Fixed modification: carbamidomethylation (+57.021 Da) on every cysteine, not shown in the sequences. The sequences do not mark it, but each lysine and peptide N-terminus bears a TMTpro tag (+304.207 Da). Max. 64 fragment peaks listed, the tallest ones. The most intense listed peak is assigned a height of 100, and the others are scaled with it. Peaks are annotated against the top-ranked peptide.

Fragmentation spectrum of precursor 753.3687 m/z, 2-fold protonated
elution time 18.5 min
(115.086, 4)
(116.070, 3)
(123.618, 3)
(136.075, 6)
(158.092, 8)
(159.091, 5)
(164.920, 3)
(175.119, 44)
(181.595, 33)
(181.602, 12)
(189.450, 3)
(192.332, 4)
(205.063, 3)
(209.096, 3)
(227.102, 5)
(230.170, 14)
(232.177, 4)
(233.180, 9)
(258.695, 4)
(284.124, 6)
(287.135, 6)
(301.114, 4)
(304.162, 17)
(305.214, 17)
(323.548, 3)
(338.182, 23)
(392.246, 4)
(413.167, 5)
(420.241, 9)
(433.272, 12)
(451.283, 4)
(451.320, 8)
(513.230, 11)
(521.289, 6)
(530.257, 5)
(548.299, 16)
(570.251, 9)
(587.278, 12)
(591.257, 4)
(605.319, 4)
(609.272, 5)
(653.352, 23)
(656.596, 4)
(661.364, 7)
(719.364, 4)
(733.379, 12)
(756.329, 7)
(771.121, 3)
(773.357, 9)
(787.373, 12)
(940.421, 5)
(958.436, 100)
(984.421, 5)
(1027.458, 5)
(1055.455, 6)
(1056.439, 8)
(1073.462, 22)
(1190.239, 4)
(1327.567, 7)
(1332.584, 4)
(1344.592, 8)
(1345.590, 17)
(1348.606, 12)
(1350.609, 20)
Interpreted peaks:
175.119  y1 +R
304.162  y2 +E
530.257  y4 +PE
587.278  y5 +G
773.357  y6 +W
958.436  y8 +GQ
1073.462  y9 +N[Deamidated]
433.272  b1 +Q
548.299  b2 +N[Deamidated]
605.319  b3 +G
733.379  b4 +Q
158.092  y1-NH3
287.135  y2-NH3
513.230  y4-NH3
570.251  y5-NH3
756.329  y6-NH3
940.421  y8-H2O
1055.455  y9-H2O
1056.439  y9-NH3
227.102  int. PE
284.124  int. GPE
301.114  int. N[Deamidated]GQ
413.167  int. GPEE
159.091  immonium W
305.214  tag ion
Likeliest peptide: QN[Deamidated]GQWGPEER 0.99
Elemental formula: C58[13C]7H97N17[15N]2O22; Theoretical neutral mass: 1504.7231 Da; Explained intensity: 53%; Bonds covered: 8 of 9; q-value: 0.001; Source protein: Galectin-9 (Lgals9, O08573); Position in protein: 77-86; Order not fixed by the main ion series: P7-E8

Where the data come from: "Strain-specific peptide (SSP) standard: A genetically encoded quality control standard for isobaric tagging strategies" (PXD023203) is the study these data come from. The biological source of the sample is Mus musculus. Sample conditions: material: liver; mixed channels: liver from 8 mouse strains (129S1/SvImJ, A/J, C57BL/6J, CAST/EiJ, NOD/ShiLtJ, NZO/HlLtJ, PWK/PhJ, WSB/EiJ). Cleaved with trypsin. Data were collected with HCD fragmentation on Orbitrap Eclipse.